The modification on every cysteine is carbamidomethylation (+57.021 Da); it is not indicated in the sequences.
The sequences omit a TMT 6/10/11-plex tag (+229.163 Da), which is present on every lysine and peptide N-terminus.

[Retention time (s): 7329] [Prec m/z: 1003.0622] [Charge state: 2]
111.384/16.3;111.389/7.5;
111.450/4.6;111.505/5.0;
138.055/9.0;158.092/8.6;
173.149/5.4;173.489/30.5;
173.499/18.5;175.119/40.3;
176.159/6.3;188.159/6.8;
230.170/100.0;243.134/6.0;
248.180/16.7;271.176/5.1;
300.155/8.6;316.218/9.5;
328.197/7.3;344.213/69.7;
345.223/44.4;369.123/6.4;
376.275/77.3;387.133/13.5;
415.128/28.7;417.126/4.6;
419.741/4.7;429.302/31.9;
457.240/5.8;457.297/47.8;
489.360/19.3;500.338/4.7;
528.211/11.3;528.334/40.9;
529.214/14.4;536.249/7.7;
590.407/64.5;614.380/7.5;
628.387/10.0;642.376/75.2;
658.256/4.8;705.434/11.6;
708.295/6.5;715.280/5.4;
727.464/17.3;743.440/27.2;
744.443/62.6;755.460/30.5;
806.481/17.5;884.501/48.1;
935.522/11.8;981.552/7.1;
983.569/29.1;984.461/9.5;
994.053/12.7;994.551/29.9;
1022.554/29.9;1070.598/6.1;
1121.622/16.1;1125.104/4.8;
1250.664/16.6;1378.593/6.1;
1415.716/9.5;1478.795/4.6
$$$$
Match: NLANIEVSETDTIK - confident
Modifications: only the fixed ones
Monoisotopic mass: 2004.1145 Da
Precursor error: -2.3 ppm
Backbone bonds with an ion: 13 of 13
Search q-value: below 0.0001
Measured neutral mass: 2004.110 Da
What each peak is:
y1: 376.275
y2: 489.360
y3: 590.407
y4: 705.434
y5: 806.481
y6: 935.522
y7: 1022.554
y8: 1121.622
y9: 1250.664
b1: 344.213
b2: 457.297
b3: 528.334
b4: 642.376
b5: 755.460
b6: 884.501
b7: 983.569
b8: 1070.598
b11: 1415.716
a1: 316.218
a2: 429.302
a3: 500.338
a4: 614.380
a5: 727.464
p-H2O^2+: 994.053
p-NH3^2+: 994.551
int(IE): 243.134
whole tag: 230.170

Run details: The material is from Sus scrofa domesticus. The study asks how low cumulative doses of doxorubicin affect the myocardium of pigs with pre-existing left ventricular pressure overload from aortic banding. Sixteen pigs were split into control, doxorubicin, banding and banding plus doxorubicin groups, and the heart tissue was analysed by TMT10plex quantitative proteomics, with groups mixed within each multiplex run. Sample conditions: strain: Large White; material: myocardial tissue. Proteins were subjected to digestion with trypsin. Spectra from Orbitrap Fusion, fragmentation method HCD.